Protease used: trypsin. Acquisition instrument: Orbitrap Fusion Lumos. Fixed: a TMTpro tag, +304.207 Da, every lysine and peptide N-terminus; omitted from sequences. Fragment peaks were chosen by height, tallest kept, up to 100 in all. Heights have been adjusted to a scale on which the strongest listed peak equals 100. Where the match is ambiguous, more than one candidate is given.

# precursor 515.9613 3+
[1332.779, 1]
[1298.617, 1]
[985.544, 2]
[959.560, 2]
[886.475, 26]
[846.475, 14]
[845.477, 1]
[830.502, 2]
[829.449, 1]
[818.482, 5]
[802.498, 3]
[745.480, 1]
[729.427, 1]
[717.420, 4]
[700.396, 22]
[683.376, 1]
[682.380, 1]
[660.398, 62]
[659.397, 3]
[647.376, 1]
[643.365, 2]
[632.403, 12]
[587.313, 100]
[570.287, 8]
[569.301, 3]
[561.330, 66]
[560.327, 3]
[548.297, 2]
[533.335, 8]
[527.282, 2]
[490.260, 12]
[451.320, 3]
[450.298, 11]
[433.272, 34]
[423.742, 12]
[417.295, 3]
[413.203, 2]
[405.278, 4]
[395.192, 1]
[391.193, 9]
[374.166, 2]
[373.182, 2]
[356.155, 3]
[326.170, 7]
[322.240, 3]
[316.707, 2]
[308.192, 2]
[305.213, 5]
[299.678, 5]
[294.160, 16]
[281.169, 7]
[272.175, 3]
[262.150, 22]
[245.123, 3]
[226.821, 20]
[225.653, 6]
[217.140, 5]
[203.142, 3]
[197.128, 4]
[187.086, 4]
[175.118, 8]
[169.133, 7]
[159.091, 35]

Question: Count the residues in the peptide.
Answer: A total of 10 residues.

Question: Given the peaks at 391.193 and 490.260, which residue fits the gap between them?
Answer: That is a gap of 99.067, so it matches valine (V) (residue mass 99.068).

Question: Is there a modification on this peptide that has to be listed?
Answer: Negative.

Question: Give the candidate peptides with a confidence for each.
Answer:
* QQVWLPVESR, probability 99%

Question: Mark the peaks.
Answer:
ion	m/z
y(1)	175.118
y(2)	262.150
y(3)	391.193
y(4)	490.260
y(5)	587.313
y(5)^2+	294.160
y(6)	700.396
y(7)	886.475
y(8)	985.544
b(1)	433.272
b(2)	561.330
b(3)	660.398
b(4)	846.475
b(5)	959.560
y(2)-17	245.123
y(3)-18	373.182
y(3)-17	374.166
y(5)-18	569.301
y(5)-17	570.287
y(6)-18	682.380
y(6)-17	683.376
y(9)-18^2+	548.297
b(3)-17	643.365
b(4)-17	829.449
a(1)	405.278
a(2)	533.335
a(3)	632.403
a(4)	818.482
int PV-28	169.133
int PV	197.128
int PVE	326.170
int PVES	413.203
immonium W	159.091
whole tag	305.213

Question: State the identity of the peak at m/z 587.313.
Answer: m/z 587.313 = y(5); the last 5 residues (PVESR), charge 1+.

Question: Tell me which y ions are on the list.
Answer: y1, y2, y3, y4, y5, y6, y7 and y8.

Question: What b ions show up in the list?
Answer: b1, b2, b3, b4 and b5.

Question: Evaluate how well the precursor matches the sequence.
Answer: The m/z should be 515.9618 in theory, so the error is -1.0 ppm.